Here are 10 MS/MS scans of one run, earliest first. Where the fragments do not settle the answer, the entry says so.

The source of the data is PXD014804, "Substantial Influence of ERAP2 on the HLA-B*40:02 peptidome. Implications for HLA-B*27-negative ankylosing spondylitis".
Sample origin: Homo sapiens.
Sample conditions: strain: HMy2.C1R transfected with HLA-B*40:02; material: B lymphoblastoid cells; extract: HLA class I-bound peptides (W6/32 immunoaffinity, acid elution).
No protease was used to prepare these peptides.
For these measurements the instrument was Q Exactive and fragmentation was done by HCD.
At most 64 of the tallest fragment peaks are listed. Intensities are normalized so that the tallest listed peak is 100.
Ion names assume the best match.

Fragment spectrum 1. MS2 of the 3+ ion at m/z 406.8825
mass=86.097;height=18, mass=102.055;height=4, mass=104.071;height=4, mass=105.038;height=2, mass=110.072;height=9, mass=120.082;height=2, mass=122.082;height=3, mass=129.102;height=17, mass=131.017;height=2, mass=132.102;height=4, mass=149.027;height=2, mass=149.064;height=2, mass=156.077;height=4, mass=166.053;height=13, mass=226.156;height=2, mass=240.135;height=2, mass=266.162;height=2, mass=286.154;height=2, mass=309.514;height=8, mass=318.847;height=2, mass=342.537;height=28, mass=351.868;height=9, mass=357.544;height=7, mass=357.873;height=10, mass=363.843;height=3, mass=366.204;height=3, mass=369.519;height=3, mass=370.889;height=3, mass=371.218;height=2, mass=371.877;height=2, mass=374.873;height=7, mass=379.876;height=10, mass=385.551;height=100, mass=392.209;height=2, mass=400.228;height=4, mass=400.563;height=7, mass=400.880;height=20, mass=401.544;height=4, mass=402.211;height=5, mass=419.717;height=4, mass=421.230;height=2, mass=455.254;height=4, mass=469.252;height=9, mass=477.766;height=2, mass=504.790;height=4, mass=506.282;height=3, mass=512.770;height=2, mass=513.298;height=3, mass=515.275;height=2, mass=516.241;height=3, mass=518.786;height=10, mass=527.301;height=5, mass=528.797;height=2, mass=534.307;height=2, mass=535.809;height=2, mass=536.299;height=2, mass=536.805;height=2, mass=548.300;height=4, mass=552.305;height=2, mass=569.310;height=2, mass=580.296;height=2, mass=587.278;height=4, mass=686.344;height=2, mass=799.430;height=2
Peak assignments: y1+ +M[Oxidation] 166.053, b2+ +RE 286.154, b7++ 477.766, b8++ +V 527.301, b6-NH3++ 419.717, b7-NH3++ 469.252, b8-NH3++ 518.786, parent-CH4SO+++ 385.551, parent-H2O+++ 400.880, E immonium 102.055
Ranking: {"RERERQVVM[Oxidation]": "more likely than not"}

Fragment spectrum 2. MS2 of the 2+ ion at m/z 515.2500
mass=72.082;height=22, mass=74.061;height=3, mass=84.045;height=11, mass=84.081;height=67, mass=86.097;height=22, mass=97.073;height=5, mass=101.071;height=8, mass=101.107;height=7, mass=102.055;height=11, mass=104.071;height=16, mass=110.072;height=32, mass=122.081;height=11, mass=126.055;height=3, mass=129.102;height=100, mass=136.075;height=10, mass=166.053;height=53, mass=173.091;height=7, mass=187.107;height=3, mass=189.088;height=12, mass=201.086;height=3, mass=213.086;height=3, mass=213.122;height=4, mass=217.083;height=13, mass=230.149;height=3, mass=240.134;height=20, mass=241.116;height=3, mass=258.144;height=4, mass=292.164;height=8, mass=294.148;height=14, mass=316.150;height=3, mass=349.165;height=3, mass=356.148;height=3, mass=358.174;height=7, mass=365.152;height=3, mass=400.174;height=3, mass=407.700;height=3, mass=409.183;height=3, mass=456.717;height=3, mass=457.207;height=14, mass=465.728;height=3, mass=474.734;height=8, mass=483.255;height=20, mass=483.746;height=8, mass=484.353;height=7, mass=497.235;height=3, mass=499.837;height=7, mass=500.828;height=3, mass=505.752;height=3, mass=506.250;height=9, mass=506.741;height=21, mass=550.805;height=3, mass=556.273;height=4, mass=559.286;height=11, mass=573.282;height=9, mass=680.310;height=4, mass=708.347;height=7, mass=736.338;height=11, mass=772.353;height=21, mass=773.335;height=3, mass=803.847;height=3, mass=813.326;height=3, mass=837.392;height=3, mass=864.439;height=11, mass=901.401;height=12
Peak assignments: y1+ +M[Oxidation] 166.053, y2+ +K 294.148, y3+ +Y 457.207, y4+ +V 556.273, y6+ +SE 772.353, y7+ +E 901.401, b2+ +KE 258.144, b5+ +SEV 573.282, b6+ +Y 736.338, b7+ +K 864.439, y7-CH4SO+ 837.392, b2-H2O+ 240.134, b2-NH3+ 241.116, a1+ 101.107, a2+ 230.149, parent-H2O++ 506.250, parent-NH3++ 506.741, internal SEV 316.150, V immonium 72.082, E-H2O immonium 84.045, K-NH3 immonium 84.081, E immonium 102.055, Y immonium 136.075
Ranking: {"KESEVYKM[Oxidation]": "almost certain"}

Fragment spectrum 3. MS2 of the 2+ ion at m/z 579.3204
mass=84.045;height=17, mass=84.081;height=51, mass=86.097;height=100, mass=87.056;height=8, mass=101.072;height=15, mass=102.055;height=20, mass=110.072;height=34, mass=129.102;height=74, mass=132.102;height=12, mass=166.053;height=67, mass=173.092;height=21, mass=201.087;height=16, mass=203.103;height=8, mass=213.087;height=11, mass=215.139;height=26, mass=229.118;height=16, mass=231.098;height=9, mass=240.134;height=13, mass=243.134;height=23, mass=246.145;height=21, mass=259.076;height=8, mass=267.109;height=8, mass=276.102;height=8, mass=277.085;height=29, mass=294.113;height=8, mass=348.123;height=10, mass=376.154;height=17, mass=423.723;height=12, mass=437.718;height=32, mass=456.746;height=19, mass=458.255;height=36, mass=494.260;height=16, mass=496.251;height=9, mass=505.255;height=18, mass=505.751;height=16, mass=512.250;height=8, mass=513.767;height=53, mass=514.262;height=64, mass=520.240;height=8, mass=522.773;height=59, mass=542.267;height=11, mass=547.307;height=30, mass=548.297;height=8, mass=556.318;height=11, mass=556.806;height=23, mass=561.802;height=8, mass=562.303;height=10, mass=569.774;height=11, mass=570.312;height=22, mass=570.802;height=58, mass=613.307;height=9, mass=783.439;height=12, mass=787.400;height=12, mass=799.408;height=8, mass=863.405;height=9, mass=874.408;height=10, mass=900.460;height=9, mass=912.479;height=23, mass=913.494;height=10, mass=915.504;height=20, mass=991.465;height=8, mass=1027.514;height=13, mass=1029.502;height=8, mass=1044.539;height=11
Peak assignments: y1+ +L 132.102, y2+ +N 246.145, y6+ 787.400, y7+ +K 915.504, y7++ 458.255, y8+ +E 1044.539, y8++ 522.773, b2+ +IE 243.134, b6+ 783.439, b7+ +E 912.479, b7++ 456.746, b8++ +N 513.767, y2-NH3+ 229.118, y8-NH3+ 1027.514, y8-NH3++ 514.262, b8-NH3++ 505.255, a2+ 215.139, parent-H2O++ 570.312, parent-NH3++ 570.802, internal RQQE 542.267, E-H2O immonium 84.045, K-NH3 immonium 84.081, L/I immonium 86.097, N immonium 87.056, Q immonium 101.072, E immonium 102.055
Ranking: {"IEKRQQENL": "almost certain"}

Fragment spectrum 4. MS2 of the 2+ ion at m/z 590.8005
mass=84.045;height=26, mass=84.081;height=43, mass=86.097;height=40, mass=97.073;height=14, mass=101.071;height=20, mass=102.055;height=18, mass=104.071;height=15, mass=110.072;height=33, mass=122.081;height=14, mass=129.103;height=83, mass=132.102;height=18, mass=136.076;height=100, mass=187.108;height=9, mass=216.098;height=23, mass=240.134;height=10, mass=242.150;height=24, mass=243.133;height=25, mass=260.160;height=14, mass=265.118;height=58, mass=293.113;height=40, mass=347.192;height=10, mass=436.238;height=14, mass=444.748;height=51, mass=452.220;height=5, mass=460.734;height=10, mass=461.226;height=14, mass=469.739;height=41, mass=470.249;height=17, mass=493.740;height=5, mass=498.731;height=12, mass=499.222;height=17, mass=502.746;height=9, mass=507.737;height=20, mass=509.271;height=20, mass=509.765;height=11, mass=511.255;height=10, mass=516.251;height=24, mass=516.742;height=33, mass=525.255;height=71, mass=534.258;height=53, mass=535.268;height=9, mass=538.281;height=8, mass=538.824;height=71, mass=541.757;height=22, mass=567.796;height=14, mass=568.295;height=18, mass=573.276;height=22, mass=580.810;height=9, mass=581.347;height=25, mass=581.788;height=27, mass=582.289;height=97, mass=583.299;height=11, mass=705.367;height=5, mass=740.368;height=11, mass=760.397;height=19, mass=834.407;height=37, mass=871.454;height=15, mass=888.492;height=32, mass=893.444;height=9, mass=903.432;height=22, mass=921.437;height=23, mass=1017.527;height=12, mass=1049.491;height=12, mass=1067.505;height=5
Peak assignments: y1+ +L 132.102, y2+ +Q 260.160, y3+ +S 347.192, y6+ +RQE 760.397, y7+ +K 888.492, y7++ 444.748, y8+ +E 1017.527, y8++ 509.271, b2+ +YE 293.113, b5+ +KRQ 705.367, b6+ +E 834.407, b7+ +S 921.437, b7++ 461.226, b8+ +Q 1049.491, b8++ 525.255, y2-H2O+ 242.150, y2-NH3+ 243.133, y7-NH3+ 871.454, y7-NH3++ 436.238, b7-H2O+ 903.432, b7-H2O++ 452.220, b8-H2O++ 516.251, b8-NH3++ 516.742, a2+ 265.118, a7+ 893.444, parent-H2O++ 581.788, parent-NH3++ 582.289, internal SQ 216.098, E-H2O immonium 84.045, K-NH3 immonium 84.081, L/I immonium 86.097, Q immonium 101.071, E immonium 102.055, Y immonium 136.076
Ranking: {"YEKRQESQL": "almost certain"}

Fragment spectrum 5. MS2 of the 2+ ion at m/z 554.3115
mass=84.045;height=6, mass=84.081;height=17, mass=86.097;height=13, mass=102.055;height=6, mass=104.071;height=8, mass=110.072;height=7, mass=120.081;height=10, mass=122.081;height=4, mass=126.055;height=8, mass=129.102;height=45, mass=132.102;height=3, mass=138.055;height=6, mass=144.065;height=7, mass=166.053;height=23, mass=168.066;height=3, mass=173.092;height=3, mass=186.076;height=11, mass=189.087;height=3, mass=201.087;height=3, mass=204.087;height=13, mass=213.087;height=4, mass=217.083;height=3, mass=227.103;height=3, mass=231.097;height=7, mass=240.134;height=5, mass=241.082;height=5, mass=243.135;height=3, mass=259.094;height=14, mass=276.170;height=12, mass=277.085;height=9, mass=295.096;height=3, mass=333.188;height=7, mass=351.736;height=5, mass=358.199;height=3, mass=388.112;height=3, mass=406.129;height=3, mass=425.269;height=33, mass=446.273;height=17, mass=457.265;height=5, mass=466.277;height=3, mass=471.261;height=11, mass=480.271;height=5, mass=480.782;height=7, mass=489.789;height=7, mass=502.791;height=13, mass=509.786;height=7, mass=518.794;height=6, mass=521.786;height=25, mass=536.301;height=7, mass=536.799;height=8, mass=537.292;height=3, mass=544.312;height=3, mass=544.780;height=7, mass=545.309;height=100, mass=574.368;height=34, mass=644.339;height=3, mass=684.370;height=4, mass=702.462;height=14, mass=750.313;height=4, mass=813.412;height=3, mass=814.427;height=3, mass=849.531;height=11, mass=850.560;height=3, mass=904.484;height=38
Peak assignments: y3+ +RSA 333.188, y4+ +I 446.273, y5+ +K 574.368, y6+ +K 702.462, y6++ 351.736, y7+ +F 849.531, y7++ 425.269, y8++ +E 489.789, b2+ +EE 259.094, b7++ 466.277, b8++ +S 509.786, y8-H2O++ 480.782, b2-H2O+ 241.082, b5-H2O+ 644.339, b7-H2O++ 457.265, a1+ 102.055, a2+ 231.097, parent-H2O++ 545.309, internal FK 276.170, E-H2O immonium 84.045, K-NH3 immonium 84.081, L/I immonium 86.097, F immonium 120.081
Ranking: {"EEFKKIRSA": "almost certain"}

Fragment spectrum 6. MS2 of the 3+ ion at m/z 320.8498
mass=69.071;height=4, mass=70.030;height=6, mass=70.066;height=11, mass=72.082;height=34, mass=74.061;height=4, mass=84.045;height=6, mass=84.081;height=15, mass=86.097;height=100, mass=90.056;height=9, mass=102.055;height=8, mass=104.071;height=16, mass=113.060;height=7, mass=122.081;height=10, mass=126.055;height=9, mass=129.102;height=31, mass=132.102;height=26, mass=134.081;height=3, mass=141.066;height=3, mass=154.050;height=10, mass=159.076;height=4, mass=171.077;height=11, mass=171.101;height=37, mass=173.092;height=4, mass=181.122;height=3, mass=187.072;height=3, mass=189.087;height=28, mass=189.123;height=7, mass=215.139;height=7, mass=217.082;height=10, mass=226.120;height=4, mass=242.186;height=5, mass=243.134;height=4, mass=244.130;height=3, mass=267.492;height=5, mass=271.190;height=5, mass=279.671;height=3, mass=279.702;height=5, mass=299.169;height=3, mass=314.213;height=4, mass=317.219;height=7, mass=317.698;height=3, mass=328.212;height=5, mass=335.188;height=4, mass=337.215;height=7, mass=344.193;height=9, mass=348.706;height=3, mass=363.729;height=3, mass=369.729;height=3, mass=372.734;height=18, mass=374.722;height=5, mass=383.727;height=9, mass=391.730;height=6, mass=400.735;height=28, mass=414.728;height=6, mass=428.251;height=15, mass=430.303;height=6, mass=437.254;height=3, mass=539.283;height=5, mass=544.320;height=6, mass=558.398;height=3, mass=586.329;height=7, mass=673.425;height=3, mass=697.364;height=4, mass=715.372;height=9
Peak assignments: y1+ +A 90.056, y2+ +V 189.123, y3+ +K 317.219, y4+ +I 430.303, y5+ +K 558.398, y5++ 279.702, y6+ +D 673.425, y6++ 337.215, y7++ +A 372.734, y8++ +E 437.254, b2+ +SE 217.082, y5-NH3++ 271.190, y6-H2O++ 328.212, y7-H2O++ 363.729, y8-H2O++ 428.251, a2+ 189.087, internal AD-CO 159.076, internal AD 187.072, internal KI 242.186, internal DK 244.130, V immonium 72.082, E-H2O immonium 84.045, K-NH3 immonium 84.081, L/I immonium 86.097, E immonium 102.055
Ranking: {"SEADKIKVA": "almost certain"}

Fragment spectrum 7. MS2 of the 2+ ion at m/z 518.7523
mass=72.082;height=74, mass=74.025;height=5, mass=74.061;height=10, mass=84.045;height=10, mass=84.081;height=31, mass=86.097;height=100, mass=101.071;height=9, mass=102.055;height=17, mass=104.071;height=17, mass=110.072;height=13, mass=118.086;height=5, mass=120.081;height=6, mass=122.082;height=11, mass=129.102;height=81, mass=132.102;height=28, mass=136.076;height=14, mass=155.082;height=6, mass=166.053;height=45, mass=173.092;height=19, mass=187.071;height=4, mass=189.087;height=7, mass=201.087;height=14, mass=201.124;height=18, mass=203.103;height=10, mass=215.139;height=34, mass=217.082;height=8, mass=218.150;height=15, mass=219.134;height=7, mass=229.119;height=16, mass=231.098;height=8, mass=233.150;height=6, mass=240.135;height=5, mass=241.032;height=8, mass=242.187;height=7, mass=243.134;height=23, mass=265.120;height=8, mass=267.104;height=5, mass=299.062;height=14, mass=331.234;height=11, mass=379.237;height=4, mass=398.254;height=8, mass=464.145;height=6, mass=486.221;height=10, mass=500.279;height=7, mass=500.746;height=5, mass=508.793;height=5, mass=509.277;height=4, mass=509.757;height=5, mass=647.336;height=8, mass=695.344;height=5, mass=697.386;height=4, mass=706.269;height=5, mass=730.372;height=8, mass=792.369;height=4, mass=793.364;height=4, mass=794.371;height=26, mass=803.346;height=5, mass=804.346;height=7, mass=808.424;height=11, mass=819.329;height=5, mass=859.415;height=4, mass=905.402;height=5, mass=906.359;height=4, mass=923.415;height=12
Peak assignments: y2+ +KA 218.150, y3+ +L 331.234, y6+ +NSD 647.336, y7+ +M[Oxidation] 794.371, y8+ +E 923.415, b2+ +LE 243.134, b6+ 706.269, y2-NH3+ 201.124, y7-CH4SO+ 730.372, y8-CH4SO+ 859.415, y8-H2O+ 905.402, a2+ 215.139, internal M[Oxidation]NSD 464.145, E-H2O immonium 84.045, K-NH3 immonium 84.081, L/I immonium 86.097, E immonium 102.055
Ranking: {"LEM[Oxidation]NSDLKA": "almost certain"}

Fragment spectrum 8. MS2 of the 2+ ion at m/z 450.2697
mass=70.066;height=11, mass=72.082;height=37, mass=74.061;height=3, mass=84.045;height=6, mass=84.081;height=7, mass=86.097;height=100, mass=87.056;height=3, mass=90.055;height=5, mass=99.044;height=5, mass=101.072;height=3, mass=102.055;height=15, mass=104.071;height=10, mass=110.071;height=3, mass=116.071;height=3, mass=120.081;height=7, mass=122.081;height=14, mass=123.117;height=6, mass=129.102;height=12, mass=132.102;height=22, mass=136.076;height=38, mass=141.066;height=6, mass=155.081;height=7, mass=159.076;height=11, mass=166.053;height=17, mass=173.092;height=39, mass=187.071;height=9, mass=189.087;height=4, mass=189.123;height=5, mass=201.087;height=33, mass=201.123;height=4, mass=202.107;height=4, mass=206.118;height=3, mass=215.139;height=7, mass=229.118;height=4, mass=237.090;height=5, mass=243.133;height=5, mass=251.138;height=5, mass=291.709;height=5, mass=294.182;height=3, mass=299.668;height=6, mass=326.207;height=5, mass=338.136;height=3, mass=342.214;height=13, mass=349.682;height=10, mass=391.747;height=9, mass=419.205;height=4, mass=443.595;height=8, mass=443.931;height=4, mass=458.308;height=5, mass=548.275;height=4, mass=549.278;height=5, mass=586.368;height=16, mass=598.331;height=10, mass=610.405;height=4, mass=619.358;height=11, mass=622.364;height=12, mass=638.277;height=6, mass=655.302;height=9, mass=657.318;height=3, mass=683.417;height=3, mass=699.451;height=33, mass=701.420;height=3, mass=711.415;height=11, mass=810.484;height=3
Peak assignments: y1+ +A 90.055, y2+ +V 189.123, y4+ +RL 458.308, y5+ +Q 586.368, y6+ +L 699.451, b2+ +AE 201.087, b5+ +LQR 598.331, b5++ 299.668, b6+ +L 711.415, b7+ +V 810.484, a2+ 173.092, a6+ 683.417, internal EL-CO 215.139, internal EL 243.133, V immonium 72.082, E-H2O immonium 84.045, L/I immonium 86.097, Q immonium 101.072, E immonium 102.055
Ranking: {"AELQRLVA": "almost certain"}

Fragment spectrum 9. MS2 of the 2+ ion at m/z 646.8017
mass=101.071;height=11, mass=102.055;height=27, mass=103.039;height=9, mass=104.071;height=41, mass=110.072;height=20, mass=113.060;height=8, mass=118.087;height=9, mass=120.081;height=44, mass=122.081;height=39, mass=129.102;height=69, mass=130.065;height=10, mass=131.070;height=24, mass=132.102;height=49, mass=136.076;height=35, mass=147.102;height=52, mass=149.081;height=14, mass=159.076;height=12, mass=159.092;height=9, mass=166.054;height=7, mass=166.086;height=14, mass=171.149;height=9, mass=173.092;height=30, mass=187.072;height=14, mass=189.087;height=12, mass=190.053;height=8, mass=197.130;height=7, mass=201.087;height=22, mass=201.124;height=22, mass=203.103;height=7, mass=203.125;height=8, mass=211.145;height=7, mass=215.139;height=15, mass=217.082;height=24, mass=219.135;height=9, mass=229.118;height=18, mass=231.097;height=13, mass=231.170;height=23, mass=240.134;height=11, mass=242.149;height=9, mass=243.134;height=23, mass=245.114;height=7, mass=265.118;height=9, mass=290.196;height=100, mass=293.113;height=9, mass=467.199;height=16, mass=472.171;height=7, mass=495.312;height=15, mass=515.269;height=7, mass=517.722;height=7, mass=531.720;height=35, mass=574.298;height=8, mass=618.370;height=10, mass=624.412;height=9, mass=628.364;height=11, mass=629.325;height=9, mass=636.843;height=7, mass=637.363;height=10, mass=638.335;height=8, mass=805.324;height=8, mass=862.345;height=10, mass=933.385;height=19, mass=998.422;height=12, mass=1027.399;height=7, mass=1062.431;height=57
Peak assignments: y1+ +L 132.102, y2+ +V 231.170, b2+ +AE 201.087, b6+ 805.324, b7+ +Q 933.385, b7++ 467.199, b8+ +E 1062.431, b8++ 531.720, a2+ 173.092, Q immonium 101.071, E immonium 102.055, W immonium 159.092
Ranking: {"AEM[Oxidation]DRWQEVL": "almost certain"}

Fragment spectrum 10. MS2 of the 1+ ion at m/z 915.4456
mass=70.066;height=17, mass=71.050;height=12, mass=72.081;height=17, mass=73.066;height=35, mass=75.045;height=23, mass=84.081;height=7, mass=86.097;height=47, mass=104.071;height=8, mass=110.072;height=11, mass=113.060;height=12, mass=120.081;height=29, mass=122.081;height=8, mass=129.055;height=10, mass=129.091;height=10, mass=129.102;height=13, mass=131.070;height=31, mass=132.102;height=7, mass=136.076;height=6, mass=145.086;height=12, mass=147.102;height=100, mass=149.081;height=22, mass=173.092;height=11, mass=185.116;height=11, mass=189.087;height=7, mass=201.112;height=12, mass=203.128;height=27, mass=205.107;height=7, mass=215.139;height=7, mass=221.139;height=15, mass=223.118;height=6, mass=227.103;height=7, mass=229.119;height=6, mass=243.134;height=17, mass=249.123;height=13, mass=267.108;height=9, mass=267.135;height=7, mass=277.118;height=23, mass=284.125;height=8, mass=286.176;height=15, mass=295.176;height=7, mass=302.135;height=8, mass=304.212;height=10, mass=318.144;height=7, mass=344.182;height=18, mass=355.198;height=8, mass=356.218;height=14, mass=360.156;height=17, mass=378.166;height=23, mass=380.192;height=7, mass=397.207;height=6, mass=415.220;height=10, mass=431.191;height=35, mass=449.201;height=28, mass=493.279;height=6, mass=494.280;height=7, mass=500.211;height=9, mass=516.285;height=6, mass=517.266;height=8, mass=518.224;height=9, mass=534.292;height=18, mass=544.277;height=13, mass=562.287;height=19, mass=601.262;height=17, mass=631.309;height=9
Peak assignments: y2+ +TF 267.135, b2+ +FE 277.118, b3+ +T 378.166, b4+ +A 449.201, b5+ +L 562.287, b4-H2O+ 431.191, b5-H2O+ 544.277, b6-H2O+ 631.309, a2+ 249.123, a5+ 534.292, internal ETA-H2O 284.125, internal TAL 286.176, internal ETA 302.135, internal ETAL 415.220, L/I immonium 86.097, F immonium 120.081
Ranking: {"FETALSTF": "almost certain"}